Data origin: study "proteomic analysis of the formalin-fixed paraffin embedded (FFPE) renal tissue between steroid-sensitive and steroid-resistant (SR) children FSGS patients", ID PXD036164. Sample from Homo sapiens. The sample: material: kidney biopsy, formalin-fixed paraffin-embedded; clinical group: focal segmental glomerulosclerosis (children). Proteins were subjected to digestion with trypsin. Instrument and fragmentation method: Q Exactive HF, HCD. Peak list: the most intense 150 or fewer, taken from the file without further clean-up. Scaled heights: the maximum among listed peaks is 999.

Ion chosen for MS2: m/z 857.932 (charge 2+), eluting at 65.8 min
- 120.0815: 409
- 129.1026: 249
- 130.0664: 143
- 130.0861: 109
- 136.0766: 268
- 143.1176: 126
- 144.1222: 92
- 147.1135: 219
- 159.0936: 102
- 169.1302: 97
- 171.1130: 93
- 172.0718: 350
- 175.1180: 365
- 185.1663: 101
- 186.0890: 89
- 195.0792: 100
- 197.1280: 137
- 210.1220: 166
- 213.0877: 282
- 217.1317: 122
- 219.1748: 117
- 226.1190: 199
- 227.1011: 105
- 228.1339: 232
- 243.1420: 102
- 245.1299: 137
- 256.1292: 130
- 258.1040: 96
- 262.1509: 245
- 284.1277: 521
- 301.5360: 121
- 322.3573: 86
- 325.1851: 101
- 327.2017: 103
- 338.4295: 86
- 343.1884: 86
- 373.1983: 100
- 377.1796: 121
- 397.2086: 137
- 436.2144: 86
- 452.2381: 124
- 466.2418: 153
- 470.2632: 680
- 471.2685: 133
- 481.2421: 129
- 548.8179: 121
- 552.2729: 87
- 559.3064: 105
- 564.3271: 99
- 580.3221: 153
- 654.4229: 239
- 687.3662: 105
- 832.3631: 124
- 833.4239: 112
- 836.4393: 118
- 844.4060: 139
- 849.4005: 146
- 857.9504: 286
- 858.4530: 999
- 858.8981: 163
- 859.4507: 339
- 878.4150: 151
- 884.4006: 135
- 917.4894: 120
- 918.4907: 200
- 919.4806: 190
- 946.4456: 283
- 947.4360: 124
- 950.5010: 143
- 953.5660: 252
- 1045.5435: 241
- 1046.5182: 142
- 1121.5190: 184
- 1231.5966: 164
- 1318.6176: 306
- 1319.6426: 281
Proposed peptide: (fo)-SPAISWVNNLEVDSR
Probability correct: 85%
Other possibilities: something else, probability 15%
Mods: formylation on the N-terminus
Molecular formula: C74H115N21O26
Share of listed intensity explained: 22%
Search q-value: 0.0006
Species: Homo sapiens
Measured neutral mass: 1713.849 Da
Labelled peaks: W immonium 159.0936 | y1 175.1180 | b2-H2O 195.0792 | b2 213.0877 | a3 256.1292 | y2 262.1509 | b3 284.1277 | y3 377.1796 | b4 397.2086 | parent-NH3++ 849.4005 | y8 946.4456 | y9 1045.5435 | y10 1231.5966 | y11 1318.6176